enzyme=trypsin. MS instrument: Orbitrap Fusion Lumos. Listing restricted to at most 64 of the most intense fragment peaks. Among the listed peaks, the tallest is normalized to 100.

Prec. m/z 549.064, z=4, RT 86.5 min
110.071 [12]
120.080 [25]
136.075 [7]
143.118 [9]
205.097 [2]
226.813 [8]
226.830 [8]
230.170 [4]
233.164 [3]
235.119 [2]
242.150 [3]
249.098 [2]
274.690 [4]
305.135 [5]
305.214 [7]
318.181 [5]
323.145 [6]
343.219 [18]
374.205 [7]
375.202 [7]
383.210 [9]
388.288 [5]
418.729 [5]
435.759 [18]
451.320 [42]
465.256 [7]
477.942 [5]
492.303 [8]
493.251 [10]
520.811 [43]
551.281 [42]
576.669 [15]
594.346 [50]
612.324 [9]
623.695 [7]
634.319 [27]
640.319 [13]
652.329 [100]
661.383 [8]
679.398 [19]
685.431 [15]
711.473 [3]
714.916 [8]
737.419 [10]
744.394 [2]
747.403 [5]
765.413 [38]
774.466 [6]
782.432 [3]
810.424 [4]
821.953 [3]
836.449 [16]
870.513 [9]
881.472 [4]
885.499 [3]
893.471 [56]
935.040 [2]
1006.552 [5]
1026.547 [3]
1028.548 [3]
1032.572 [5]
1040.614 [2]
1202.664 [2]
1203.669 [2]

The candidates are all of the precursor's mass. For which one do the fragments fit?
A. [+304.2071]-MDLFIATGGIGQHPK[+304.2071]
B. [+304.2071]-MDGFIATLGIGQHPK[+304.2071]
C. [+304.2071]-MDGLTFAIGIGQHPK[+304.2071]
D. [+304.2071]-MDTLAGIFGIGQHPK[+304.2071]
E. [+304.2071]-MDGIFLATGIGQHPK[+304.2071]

D
Matched b and y ion counts: 10 for A, 10 for B, 10 for C, 18 for D and 10 for E.

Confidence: 99%
Fragment matches:
451.320 → y1
274.690 → y2^2+
685.431 → y3
343.219 → y3^2+
870.513 → y5
435.759 → y5^2+
492.303 → y6^2+
1040.614 → y7
520.811 → y7^2+
594.346 → y8^2+
679.398 → y10^2+
714.916 → y11^2+
551.281 → b2
652.329 → b3
765.413 → b4
836.449 → b5
893.471 → b6
1006.552 → b7
634.319 → b3-H2O
747.403 → b4-H2O
737.419 → a4
205.097 → int. FG
235.119 → int. HP
242.150 → int. LAG
318.181 → int. GIF
323.145 → int. GQH
375.202 → int. GIFG
110.071 → imm. H
120.080 → imm. F
305.214 → intact tag